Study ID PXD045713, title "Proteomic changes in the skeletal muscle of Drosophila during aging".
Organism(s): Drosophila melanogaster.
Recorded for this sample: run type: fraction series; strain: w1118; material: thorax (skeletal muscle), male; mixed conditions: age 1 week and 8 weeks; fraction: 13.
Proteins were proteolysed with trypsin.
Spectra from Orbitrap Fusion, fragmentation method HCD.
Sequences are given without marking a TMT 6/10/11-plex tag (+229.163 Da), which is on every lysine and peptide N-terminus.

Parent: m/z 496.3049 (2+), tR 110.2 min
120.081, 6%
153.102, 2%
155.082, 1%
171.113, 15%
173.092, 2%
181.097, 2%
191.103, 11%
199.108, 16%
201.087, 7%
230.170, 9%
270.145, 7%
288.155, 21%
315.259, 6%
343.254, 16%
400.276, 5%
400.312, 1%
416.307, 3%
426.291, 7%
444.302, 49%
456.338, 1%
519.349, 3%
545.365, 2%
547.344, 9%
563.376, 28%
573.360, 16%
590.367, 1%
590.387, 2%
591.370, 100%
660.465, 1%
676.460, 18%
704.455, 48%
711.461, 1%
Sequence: LTFLPTA
Certainty: 98%
Modified residues: only the fixed ones | Calculated mass: 990.5953 Da | Precursor error: -0.0 ppm | Intensity explained: 91% | Bond coverage: 5 of 6 | Protein match: Eukaryotic translation initiation factor 3 subunit F-1 (eIF3f1, Q9VN50) | Residues: 274-280 | Neutral mass: 990.595 Da | Order not fixed by the main ion series: T6-A7
Fragment ions:
ion	m/z
imm. F	120.081
int(PT-CO)	171.113
y2-H2O	173.092
int(PT-H2O)	181.097
y2	191.103
int(PT)	199.108
cleaved tag	230.170
y3-H2O	270.145
y3	288.155
a1	315.259
b1	343.254
a2	416.307
b2-H2O	426.291
b2	444.302
a3	563.376
b3-H2O	573.360
b3	591.370
a4	676.460
b4	704.455